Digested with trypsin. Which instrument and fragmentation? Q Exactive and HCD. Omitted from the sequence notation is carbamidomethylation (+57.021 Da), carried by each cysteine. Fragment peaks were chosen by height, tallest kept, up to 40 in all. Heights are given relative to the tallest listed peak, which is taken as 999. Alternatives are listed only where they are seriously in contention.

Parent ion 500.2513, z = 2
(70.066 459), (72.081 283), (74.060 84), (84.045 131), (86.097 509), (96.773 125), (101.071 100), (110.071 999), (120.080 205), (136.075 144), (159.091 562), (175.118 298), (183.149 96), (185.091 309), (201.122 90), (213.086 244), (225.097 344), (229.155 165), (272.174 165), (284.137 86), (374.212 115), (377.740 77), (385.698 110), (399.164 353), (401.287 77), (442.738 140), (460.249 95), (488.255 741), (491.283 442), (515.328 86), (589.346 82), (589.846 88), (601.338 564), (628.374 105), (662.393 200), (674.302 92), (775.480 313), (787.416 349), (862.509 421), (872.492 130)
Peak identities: 175.12: y1 | 374.21: y4 | 488.26: y5 | 601.34: y6 | 787.42: y7 | 442.74: y8 2+ | 213.09: b2 | 399.16: b3 | 385.70: y7-NH3 2+ | 185.09: a2 | 284.14: internal PW | 70.07: imm. P | 86.10: imm. L/I | 159.09: imm. W
Top candidate: DPWINAAGR [0.99]
Modifications: none | Error: -5.3 ppm | Explained intensity: 48% | Cleavages seen: 6 of 8 | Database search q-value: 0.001 | Stretches of unproven order: A6-G8